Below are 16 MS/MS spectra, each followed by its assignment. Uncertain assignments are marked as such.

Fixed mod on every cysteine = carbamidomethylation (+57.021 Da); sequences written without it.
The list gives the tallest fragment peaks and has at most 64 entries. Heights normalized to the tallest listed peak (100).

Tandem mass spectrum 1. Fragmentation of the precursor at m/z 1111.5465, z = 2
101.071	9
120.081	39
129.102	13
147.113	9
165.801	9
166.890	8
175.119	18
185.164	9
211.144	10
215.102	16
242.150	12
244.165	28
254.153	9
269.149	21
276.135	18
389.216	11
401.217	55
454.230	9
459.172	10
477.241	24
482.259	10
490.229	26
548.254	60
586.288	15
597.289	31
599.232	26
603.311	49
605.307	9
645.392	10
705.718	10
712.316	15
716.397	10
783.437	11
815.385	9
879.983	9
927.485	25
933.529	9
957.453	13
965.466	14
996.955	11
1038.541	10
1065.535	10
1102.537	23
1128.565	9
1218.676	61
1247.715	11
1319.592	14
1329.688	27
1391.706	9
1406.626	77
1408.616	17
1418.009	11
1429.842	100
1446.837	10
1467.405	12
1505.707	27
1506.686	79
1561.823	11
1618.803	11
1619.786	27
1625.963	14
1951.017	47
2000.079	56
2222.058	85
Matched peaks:
ion	m/z
imm Q	101.071
imm F	120.081
y(1)	175.119
b(2)	215.102
int FQL	389.216
y(4)	477.241
b(4)	490.229
b(5)-17	586.288
b(5)	603.311
b(6)	716.397
prec-17^2	1102.537
y(11)	1319.592
y(12)	1406.626
y(13)	1505.707
Putative peptide: DVFQLIVSSFENLHDQSSR picked at isotope +1 (good, 90%)
Share of listed intensity explained: 24%
Cleavages seen: 8 of 18
Neutral mass: 2221.078 Da (M+1 peak)
Order taken from the database: D1-V2, F3-Q4, S9-D15, Q16-S18

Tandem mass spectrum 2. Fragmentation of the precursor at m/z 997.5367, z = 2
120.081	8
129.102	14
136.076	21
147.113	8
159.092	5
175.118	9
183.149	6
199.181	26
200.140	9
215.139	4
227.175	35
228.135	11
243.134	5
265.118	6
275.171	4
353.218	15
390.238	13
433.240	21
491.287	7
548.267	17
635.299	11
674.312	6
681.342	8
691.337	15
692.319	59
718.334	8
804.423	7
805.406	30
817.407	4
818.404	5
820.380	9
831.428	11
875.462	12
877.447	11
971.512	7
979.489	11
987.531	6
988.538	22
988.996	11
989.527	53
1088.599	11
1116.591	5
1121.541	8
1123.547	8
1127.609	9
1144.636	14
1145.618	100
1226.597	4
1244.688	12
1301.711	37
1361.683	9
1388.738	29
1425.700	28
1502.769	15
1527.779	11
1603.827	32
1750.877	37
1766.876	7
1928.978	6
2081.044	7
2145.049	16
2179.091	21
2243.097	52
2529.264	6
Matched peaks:
ion	m/z
y(1)-18	129.102
imm Y	136.076
y(1)	147.113
a(2)	199.181
b(2)	227.175
int YT	265.118
y(2)	275.171
b(3)	390.238
y(4)	433.240
b(4)	491.287
y(5)	548.267
y(6)	635.299
y(7)-18	674.312
y(7)	692.319
y(8)	805.406
b(8)-17	831.428
y(10)-18	971.512
y(10)	989.527
y(11)	1088.599
y(12)-18	1127.609
y(12)	1145.618
y(13)	1244.688
y(14)	1301.711
y(15)	1388.738
y(16)	1502.769
y(17)	1603.827
y(18)	1766.876
Putative peptide: LLYTNSGVGVLALGSN(+0.98)GTQK picked at isotope +1 (good, 90%)
Share of listed intensity explained: 58%
Cleavages seen: 16 of 19
Neutral mass: 1993.059 Da (M+1 peak)
Order taken from the database: L11-A12, G17-T18

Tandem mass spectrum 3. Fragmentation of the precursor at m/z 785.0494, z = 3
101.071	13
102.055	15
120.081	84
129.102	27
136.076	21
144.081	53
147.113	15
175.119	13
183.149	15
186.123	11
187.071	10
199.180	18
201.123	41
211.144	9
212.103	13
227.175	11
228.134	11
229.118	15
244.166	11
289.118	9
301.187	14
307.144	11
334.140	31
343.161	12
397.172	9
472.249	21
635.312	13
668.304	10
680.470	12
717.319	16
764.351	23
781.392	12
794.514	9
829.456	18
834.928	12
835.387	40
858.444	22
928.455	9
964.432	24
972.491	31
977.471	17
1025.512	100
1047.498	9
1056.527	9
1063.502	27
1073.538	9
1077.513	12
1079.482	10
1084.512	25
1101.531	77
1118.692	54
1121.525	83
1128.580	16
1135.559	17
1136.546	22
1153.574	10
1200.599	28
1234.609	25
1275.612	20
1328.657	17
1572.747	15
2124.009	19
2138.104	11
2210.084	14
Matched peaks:
ion	m/z
imm E	102.055
y(1)	175.119
a(2)	201.123
b(2)	229.118
y(6)	635.312
y(7)	764.351
y(8)	835.387
y(9)	964.432
y(10)	1077.513
b(10)	1128.580
b(11)	1275.612
y(19)	2124.009
Putative peptide: DITDLEKEIAM(+15.99)LEAENTASSR picked at isotope +1 (good, 90%)
Share of listed intensity explained: 18%
Cleavages seen: 8 of 20
Neutral mass: 2352.126 Da (M+1 peak)
Order taken from the database: D1-I2, T3-A10, N16-S20

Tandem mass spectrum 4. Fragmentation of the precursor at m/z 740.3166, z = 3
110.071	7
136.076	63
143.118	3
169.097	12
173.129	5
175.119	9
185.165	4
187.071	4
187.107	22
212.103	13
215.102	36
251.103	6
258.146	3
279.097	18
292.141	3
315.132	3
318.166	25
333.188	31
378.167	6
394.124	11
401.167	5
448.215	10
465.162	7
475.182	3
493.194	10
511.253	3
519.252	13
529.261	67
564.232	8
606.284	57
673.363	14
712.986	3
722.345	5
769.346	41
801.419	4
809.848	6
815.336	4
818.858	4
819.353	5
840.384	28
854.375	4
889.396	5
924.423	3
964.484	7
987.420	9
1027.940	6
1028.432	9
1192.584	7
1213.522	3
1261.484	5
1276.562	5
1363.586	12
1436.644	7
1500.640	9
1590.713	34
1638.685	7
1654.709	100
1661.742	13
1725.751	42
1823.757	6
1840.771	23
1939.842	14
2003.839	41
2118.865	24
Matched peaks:
ion	m/z
imm H	110.071
imm Y	136.076
int AP	169.097
y(1)	175.119
int DA	187.071
a(2)	187.107
b(2)	215.102
int YS	251.103
int DY	279.097
int PGH	292.141
y(3)	333.188
b(3)	378.167
int DYD	394.124
y(4)	448.215
int DYDA	465.162
b(4)-18	475.182
b(4)	493.194
y(5)	519.252
b(5)	564.232
y(6)	606.284
y(7)	769.346
y(16)-18^2	818.858
y(16)-17^2	819.353
y(8)	840.384
y(17)-18^2	854.375
y(9)	987.420
b(12)-18	1213.522
y(13)	1363.586
y(14)-64	1436.644
y(14)	1500.640
y(16)-64	1590.713
y(16)	1654.709
y(17)-64	1661.742
y(17)	1725.751
y(18)-17	1823.757
y(18)	1840.771
y(19)-64	1939.842
y(19)	2003.839
y(20)	2118.865
Putative peptide: VDYDAPGHSSTTM(+15.99)AYSADGTR picked at isotope +1 (firm, 99%)
Share of listed intensity explained: 78%
Cleavages seen: 15 of 20
Neutral mass: 2217.928 Da (M+1 peak)
Order taken from the database: P6-G7, S9-T12, G19-T20

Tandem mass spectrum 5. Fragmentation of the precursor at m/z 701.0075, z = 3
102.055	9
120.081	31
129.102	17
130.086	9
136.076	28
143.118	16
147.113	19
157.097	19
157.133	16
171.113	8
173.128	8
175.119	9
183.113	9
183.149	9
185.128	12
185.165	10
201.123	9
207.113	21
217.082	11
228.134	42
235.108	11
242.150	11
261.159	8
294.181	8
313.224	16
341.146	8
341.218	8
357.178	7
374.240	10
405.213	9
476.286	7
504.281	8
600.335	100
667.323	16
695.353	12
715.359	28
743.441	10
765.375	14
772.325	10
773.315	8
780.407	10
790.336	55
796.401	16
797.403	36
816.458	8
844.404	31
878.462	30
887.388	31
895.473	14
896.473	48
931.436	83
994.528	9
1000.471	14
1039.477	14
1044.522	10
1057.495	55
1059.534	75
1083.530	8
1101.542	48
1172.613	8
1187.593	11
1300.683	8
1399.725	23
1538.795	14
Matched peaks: no ion series assigned
Putative peptide: unassigned
Neutral mass: 2100.001 Da

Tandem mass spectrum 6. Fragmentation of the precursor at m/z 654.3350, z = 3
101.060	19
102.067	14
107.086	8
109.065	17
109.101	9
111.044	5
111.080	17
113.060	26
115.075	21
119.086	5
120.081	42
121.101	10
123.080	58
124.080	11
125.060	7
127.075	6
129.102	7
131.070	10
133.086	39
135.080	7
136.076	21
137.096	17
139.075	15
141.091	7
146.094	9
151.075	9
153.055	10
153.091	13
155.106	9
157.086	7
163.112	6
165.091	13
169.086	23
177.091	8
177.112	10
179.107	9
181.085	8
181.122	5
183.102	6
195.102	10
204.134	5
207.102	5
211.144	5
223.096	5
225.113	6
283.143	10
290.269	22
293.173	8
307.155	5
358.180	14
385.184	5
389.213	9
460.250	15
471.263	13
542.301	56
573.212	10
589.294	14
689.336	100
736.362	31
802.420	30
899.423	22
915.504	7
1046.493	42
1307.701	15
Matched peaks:
ion	m/z
imm F	120.081
y(1)-18	129.102
imm Y	136.076
y(2)	204.134
b(3)	358.180
y(4)	389.213
y(5)	460.250
b(4)	471.263
b(5)	542.301
y(6)	589.294
b(6)	689.336
y(7)	736.362
b(7)	802.420
y(8)	899.423
b(8)	915.504
y(9)	1046.493
Putative peptide: (+42.01)-LAMLAM(+15.99)LIFYFEAGQGK (good, 90%)
Mass error: -0.3 ppm
Share of listed intensity explained: 43%
Cleavages seen: 12 of 16
Neutral mass: 1959.983 Da
Order taken from the database: L1-M3, G14-Q15, G16-K17

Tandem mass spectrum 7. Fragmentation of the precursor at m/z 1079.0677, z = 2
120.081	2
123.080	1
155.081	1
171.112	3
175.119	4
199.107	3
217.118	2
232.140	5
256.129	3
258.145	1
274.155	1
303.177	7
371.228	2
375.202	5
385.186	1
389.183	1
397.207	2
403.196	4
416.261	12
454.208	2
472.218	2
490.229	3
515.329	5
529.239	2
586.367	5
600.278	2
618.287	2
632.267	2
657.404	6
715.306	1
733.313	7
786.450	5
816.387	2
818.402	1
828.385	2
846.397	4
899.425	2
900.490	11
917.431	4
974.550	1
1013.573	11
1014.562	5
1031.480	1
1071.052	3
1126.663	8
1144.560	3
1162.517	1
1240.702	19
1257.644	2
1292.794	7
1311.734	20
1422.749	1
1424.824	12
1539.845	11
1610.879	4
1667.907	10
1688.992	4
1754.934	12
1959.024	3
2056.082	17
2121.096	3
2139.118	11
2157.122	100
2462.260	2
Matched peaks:
ion	m/z
imm F	120.081
int PG	155.081
a(2)	171.112
y(1)	175.119
b(2)	199.107
y(2)	232.140
b(3)	256.129
y(3)	303.177
a(4)	375.202
b(4)-18	385.186
int PGFS	389.183
b(4)	403.196
y(4)	416.261
b(5)-18	472.218
b(5)	490.229
y(5)	515.329
b(6)-18	529.239
y(6)	586.367
b(7)-18	600.278
b(7)	618.287
y(7)	657.404
b(8)-18	715.306
b(8)	733.313
y(8)	786.450
a(9)	818.402
b(9)-18	828.385
b(9)	846.397
b(10)-18	899.425
y(9)	900.490
b(10)	917.431
y(10)	1013.573
b(11)	1031.480
y(11)	1126.663
b(12)	1144.560
y(12)	1240.702
b(13)	1257.644
y(13)	1311.734
y(14)	1424.824
y(15)	1539.845
y(16)	1610.879
y(17)	1667.907
y(18)	1754.934
y(20)	1959.024
y(21)	2056.082
prec	2157.122
Putative peptide: TPGFSGADLANLLNEAAVLAGR (fair, 75%)
Neutral mass: 2156.121 Da

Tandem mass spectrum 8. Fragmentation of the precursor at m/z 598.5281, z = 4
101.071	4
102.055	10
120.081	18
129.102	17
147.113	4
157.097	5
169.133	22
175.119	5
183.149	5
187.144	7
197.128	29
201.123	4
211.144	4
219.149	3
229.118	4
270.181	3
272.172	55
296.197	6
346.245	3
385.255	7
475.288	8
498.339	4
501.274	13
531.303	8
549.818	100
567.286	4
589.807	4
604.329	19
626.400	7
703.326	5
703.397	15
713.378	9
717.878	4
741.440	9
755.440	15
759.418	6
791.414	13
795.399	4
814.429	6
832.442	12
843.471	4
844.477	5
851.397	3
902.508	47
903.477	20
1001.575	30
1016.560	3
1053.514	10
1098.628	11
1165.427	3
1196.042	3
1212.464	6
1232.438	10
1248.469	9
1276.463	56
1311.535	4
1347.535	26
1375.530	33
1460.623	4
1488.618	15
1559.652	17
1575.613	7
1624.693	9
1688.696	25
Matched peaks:
ion	m/z
imm Q	101.071
imm E	102.055
imm F	120.081
y(1)-18	129.102
y(1)	147.113
a(2)	183.149
b(2)	211.144
y(3)	346.245
y(4)	475.288
y(5)	604.329
y(6)	703.397
y(7)-18	814.429
y(7)	832.442
y(8)	903.477
y(9)	1016.560
prec^2	1196.042
b(11)-64	1212.464
a(11)	1248.469
b(11)	1276.463
b(12)-64	1311.535
a(12)	1347.535
b(12)	1375.530
a(13)	1460.623
b(13)	1488.618
b(14)	1559.652
b(15)-64	1624.693
b(15)	1688.696
Putative peptide: LPM(+15.99)FGCTDATQVLAEVEEAKK plus a calcium ion in place of two protons (+37.947 Da), site not determined (good, 90%)
Neutral mass: 2390.083 Da

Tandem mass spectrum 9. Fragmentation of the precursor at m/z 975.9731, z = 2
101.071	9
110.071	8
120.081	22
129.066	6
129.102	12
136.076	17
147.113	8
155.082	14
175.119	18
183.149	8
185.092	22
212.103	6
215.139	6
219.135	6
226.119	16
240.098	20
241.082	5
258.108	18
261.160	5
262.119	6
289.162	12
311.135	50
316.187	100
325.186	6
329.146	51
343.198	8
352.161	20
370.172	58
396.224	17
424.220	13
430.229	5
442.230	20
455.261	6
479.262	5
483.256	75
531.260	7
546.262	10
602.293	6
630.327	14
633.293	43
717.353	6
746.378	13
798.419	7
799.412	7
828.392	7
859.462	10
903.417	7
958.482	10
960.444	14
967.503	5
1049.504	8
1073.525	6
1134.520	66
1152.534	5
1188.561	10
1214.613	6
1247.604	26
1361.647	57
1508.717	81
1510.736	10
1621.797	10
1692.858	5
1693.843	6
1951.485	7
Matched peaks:
ion	m/z
imm Q	101.071
imm F	120.081
y(1)	175.119
b(2)-18	240.098
b(2)-17	241.082
b(2)	258.108
int IF	261.160
int FN	262.119
y(2)	289.162
b(3)-18	311.135
b(3)	329.146
b(4)-18	424.220
b(4)	442.230
y(4)	546.262
y(5)	633.293
y(6)	746.378
b(7)-18	798.419
y(7)	859.462
y(9)	1134.520
y(10)	1247.604
y(11)	1361.647
y(12)	1508.717
y(13)	1621.797
Putative peptide: EQAIFNLCDLLSQENR picked at isotope +1 (firm, 99%)
Share of listed intensity explained: 50%
Cleavages seen: 12 of 15
Neutral mass: 1949.932 Da (M+1 peak)
Order taken from the database: E1-Q2, C8-D9, Q13-E14

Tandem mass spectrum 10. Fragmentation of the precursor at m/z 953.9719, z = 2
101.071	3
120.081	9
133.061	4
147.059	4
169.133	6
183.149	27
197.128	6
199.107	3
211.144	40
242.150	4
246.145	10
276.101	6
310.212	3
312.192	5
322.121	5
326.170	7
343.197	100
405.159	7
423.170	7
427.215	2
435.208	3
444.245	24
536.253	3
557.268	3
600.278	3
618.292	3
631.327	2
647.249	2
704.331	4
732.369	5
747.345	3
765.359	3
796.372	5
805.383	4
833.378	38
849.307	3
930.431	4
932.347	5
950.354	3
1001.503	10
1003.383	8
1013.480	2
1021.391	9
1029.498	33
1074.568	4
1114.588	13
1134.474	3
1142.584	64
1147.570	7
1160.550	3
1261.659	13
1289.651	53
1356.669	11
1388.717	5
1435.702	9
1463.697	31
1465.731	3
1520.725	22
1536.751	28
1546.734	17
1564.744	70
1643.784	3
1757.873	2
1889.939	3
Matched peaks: no ion series assigned
Putative peptide: no confident match
Neutral mass: 1905.929 Da

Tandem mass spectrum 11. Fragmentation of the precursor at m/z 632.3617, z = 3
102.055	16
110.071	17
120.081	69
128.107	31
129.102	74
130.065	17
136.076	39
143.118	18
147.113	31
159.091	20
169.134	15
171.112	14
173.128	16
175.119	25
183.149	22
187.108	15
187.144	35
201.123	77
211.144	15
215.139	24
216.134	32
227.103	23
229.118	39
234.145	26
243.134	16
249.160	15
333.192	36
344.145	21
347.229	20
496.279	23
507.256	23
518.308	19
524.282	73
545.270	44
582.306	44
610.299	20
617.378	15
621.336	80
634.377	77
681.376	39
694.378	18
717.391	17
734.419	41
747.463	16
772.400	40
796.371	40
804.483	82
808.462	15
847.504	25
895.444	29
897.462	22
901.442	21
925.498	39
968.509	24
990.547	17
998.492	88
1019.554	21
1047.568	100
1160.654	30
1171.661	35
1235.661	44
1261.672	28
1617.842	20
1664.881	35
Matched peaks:
ion	m/z
a(2)	129.102
y(1)	147.113
y(4)-17^2	215.139
y(2)-18	216.134
y(2)	234.145
y(3)	347.229
int PLLGD	496.279
b(6)-17	507.256
b(6)	524.282
b(7)	621.336
y(6)	634.377
b(8)-17	717.391
b(8)	734.419
y(7)	747.463
y(8)	804.483
b(9)	847.504
y(10)	990.547
b(11)	1019.554
y(11)	1047.568
y(12)	1160.654
Putative peptide: VGGPVNPLLGDAGLSTVISK picked at isotope +1 (firm, 99%)
Share of listed intensity explained: 39%
Cleavages seen: 12 of 19
Neutral mass: 1894.063 Da (M+1 peak)
Order taken from the database: V1-N6, S15-V17

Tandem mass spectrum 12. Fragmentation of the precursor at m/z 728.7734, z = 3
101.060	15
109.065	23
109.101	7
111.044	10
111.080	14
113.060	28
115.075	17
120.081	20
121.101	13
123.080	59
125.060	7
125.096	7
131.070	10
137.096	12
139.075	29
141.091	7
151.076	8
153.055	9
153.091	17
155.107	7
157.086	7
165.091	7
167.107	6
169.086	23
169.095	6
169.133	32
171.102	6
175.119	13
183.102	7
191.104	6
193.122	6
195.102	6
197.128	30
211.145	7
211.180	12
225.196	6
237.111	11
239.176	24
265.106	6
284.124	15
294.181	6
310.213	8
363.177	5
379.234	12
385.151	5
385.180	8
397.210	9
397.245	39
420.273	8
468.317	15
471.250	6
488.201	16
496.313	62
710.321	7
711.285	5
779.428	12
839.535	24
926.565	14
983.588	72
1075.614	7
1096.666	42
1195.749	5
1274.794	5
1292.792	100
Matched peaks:
ion	m/z
int VP-28	169.133
y(1)	175.119
int VP	197.128
int IP	211.145
a(2)	211.180
b(2)	239.176
int PDA	284.124
int IPV	310.213
b(4)-18	379.234
int PDAI	397.210
b(4)	397.245
y(7)^2	420.273
a(5)	468.317
b(5)	496.313
b(8)	779.428
y(7)	839.535
y(8)	926.565
y(9)	983.588
y(10)	1096.666
y(11)	1195.749
y(12)-18	1274.794
y(12)	1292.792
Putative peptide: (+26.02)-IVTGVPDAIPVIGSPLVELLR (good, 90%)
Mass error: +2.5 ppm
Share of listed intensity explained: 53%
Cleavages seen: 11 of 20
Neutral mass: 2183.298 Da
Order taken from the database: I1-V2, T3-G4, P6-A8, P15-L20

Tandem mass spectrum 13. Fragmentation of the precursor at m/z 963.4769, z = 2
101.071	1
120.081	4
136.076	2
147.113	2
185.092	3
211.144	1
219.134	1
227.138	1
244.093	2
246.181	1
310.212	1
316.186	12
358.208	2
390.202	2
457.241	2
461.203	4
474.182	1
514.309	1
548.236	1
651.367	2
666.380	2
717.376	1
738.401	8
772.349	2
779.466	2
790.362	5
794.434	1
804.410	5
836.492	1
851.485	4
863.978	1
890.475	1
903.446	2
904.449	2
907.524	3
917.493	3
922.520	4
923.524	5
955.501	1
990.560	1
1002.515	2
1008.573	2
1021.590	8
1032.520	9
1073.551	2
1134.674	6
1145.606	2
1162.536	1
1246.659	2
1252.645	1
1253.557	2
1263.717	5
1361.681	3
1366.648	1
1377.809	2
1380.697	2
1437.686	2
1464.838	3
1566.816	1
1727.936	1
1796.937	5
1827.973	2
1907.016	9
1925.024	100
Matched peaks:
ion	m/z
imm Q	101.071
imm Y	136.076
b(2)	227.138
b(3)	390.202
y(10)	1253.557
y(11)	1366.648
y(12)	1437.686
Putative peptide: (+42.01)-LAYVALDYEQELETAR (tentative, 40%)
Neutral mass: 1924.939 Da

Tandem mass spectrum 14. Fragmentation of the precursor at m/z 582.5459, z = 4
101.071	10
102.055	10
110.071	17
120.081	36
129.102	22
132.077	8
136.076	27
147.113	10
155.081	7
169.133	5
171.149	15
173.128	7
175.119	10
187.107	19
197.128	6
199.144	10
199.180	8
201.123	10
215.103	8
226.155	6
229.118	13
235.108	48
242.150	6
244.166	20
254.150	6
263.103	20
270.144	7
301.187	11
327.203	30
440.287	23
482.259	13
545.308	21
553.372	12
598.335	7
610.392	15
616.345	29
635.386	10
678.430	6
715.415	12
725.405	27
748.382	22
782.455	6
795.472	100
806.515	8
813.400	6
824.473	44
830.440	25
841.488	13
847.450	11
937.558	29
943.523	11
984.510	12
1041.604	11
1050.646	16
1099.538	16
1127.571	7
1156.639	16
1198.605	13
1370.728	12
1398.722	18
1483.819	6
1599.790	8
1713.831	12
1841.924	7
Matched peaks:
ion	m/z
imm Q	101.071
imm E	102.055
imm H	110.071
y(1)	175.119
y(6)	748.382
y(7)	847.450
y(8)	984.510
y(9)	1099.538
y(10)	1198.605
y(12)	1398.722
y(15)	1713.831
y(16)	1841.924
Putative peptide: NQELKDAESLVDHVTEELTR picked at isotope +1 (good, 90%)
Share of listed intensity explained: 16%
Cleavages seen: 9 of 19
Neutral mass: 2326.154 Da (M+1 peak)
Order taken from the database: N1-L4, D6-E8, S9-L10, T15-T19

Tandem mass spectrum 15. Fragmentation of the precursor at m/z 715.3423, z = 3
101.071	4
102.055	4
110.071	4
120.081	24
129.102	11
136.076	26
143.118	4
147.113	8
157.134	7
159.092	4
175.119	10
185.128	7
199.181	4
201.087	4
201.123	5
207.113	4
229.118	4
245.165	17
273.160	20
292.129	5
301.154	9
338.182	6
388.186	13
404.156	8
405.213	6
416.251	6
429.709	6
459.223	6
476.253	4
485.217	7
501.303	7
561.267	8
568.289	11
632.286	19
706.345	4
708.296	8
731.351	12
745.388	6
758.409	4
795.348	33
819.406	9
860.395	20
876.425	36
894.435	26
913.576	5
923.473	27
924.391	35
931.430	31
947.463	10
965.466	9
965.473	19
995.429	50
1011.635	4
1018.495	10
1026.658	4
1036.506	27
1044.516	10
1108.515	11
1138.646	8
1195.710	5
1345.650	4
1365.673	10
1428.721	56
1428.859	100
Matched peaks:
ion	m/z
a(1)	101.071
imm E	102.055
imm F	120.081
imm Y	136.076
int LA-28	157.134
y(1)	175.119
int LA	185.128
int AE	201.087
b(2)	292.129
y(2)	338.182
b(3)-17	388.186
b(3)	405.213
b(4)-17	459.223
b(4)	476.253
y(3)	485.217
int PYTGAA	561.267
y(4)-64	568.289
y(4)	632.286
y(5)-64	731.351
y(5)	795.348
b(7)-18	819.406
y(6)-64	860.395
b(8)-18	876.425
b(8)	894.435
y(6)	924.391
y(7)-64	931.430
b(9)-18	947.463
b(9)	965.473
y(7)	995.429
b(10)-18	1018.495
b(10)	1036.506
y(8)-64	1044.516
y(8)	1108.515
Putative peptide: QYLAPYTGAALAEYFM(+15.99)YR (firm, 99%)
Mass error: -1.6 ppm
Share of listed intensity explained: 57%
Cleavages seen: 13 of 17
Neutral mass: 2143.005 Da
Order taken from the database: Q1-Y2, P5-G8

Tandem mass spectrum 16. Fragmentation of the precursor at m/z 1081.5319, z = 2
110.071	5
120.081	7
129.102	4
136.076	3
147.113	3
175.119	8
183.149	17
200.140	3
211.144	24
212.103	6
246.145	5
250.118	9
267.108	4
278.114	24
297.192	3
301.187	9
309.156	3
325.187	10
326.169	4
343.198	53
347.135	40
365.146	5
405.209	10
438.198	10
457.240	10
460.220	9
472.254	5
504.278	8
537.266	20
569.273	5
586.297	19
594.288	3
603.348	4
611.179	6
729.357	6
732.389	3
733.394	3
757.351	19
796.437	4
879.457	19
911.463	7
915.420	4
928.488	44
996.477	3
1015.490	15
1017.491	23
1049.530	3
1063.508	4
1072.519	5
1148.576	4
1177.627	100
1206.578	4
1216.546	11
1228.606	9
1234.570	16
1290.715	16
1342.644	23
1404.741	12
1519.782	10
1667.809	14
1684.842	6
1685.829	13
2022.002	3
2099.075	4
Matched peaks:
ion	m/z
imm F	120.081
imm Y	136.076
int PGG	212.103
y(2)	246.145
a(2)	250.118
b(2)	278.114
int PPN	309.156
y(3)-18	325.187
y(3)-17	326.169
y(3)	343.198
b(3)-18	347.135
b(3)	365.146
int PPNE	438.198
y(4)	457.240
b(4)-18	460.220
int IFNP	472.254
int PPNEV	537.266
int PGGIFN	586.297
int PPNEVG	594.288
y(9)-17	911.463
b(8)	915.420
y(9)	928.488
b(9)-18	996.477
prec-18^2	1072.519
y(11)	1148.576
a(11)	1206.578
b(11)	1234.570
y(16)-17	1667.809
y(16)	1684.842
Putative peptide: NYSLPPNEVGYPGGIFNPLN (good, 90%)
Mass error: +0.6 ppm
Share of listed intensity explained: 46%
Cleavages seen: 9 of 19
Neutral mass: 2161.049 Da
Order taken from the database: N1-Y2, P5-E8, G10-Y11, P12-F16, L19-N20

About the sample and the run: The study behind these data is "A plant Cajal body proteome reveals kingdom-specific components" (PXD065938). The sample was taken from Nicotiana benthamiana. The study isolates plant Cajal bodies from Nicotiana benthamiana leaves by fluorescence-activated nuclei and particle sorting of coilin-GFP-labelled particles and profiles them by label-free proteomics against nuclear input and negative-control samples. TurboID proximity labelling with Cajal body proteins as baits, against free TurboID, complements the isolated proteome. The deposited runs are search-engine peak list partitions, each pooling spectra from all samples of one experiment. Enzyme: trypsin. These are deconvoluted peaks, so an ion of higher charge, the precursor included, can appear at its 1+ m/z.